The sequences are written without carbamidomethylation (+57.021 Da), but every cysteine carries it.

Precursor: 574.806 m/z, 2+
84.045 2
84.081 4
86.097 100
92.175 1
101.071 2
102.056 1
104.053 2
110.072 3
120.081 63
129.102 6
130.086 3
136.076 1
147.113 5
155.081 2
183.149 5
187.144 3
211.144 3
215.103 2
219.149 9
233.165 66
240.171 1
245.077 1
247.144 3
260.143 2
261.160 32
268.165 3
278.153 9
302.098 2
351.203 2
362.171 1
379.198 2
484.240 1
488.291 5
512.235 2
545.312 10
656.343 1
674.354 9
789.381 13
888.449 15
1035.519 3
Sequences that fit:
1) IFVDEGPIMK [0.99]
Modifications: none
Formula: C53H85N11O15S
Calculated monoisotopic mass: 1147.5947 Da
Share of listed intensity explained: 95%
Bonds covered: 8 of 9
Source protein: Large ribosomal subunit protein uL22 (rplV, B6EPT0)
Order taken from the database: P7-I8
Explained peaks:
- 84.05: imm E-H2O
- 84.08: imm K-NH3
- 86.10: imm L/I
- 102.06: imm E
- 104.05: imm M
- 120.08: imm F
- 129.10: y1-H2O
- 130.09: y1-NH3
- 147.11: y1
- 155.08: int(GP)
- 183.15: int(PI-CO)
- 211.14: int(PI)
- 215.10: int(VD)
- 219.15: int(FV-CO)
- 233.17: a2
- 245.08: int(DE)
- 247.14: int(FV)
- 260.14: y2-H2O
- 261.16: b2
- 268.17: int(GPI)
- 278.15: y2
- 302.10: int(DEG)
- 362.17: int(FVD)
- 488.29: y4
- 545.31: y5
- 656.34: y6-H2O
- 674.35: y6
- 789.38: y7
- 888.45: y8
- 1035.52: y9

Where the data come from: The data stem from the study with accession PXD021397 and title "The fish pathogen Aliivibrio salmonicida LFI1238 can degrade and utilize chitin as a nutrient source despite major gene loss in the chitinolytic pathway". Source species: Aliivibrio salmonicida LFI1238. Sample details: strain: LFI1238; medium: minimal medium with 1% beta-chitin as sole carbon source; time: mid-exponential phase. The peptides come from proteins digested with trypsin. Mass spectrometer: Q Exactive. Fragmentation method: HCD.